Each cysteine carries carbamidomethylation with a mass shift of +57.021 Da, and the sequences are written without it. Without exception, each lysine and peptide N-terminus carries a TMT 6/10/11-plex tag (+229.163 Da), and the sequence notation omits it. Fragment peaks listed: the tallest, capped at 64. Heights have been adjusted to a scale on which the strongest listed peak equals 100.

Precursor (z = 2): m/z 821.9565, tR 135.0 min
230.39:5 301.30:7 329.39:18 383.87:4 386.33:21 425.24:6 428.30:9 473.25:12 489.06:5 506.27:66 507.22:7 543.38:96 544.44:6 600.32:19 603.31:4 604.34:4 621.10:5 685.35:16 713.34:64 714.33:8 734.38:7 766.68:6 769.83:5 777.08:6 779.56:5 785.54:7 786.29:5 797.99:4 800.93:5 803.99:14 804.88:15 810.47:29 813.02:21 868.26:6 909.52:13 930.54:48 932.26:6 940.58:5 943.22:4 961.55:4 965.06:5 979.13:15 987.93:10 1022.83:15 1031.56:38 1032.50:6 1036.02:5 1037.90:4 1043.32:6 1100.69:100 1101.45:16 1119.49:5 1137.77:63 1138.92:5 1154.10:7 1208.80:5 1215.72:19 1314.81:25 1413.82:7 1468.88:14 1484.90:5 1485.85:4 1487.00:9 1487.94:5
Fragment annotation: y4 (506.27), y6 +LD (734.38), y8 +PV (930.54), y10 +GL (1100.69), y11 +D (1215.72), y12 +V (1314.81), b1 +V (329.39), b2 +V (428.30), b3 +D (543.38), b4 +G (600.32), b5 +L (713.34), b6 +P (810.47), b7 +V (909.52), b8 +L (1022.83), b9 +D (1137.77), b10 +A (1208.80), b12 +ME (1468.88), y5-H2O (603.31), y5-NH3 (604.34), a1 (301.30), a5 (685.35), parent-H2O++ (813.02), y4 isotope (507.22), b3 isotope (544.44), b5 isotope (714.33), b9 isotope (1138.92)
Likeliest peptide: VVDGLPVLDAMER - 99%
Elemental formula: C69[13C]4H124N17[15N]O22S; Monoisotopic mass: 1641.8963 Da; Error: +1.3 ppm; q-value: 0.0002; Source protein: Peptidyl-prolyl cis-trans isomerase (PAPYR_35, A0ABQ8UZP7); Taxon: Paratrimastix pyriformis; Observed mass: 1641.898 Da

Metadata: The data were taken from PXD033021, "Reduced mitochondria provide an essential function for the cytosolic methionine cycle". Organism(s): Paratrimastix pyriformis. Conditions of this sample: material: cells; tmt channels: differential centrifugation subcellular fractions (LOPIT). For digestion, trypsin was used. Mass spectrometer Orbitrap Fusion, fragmentation CID. Fragments were measured at unit resolution, so match them within 0.5 m/z.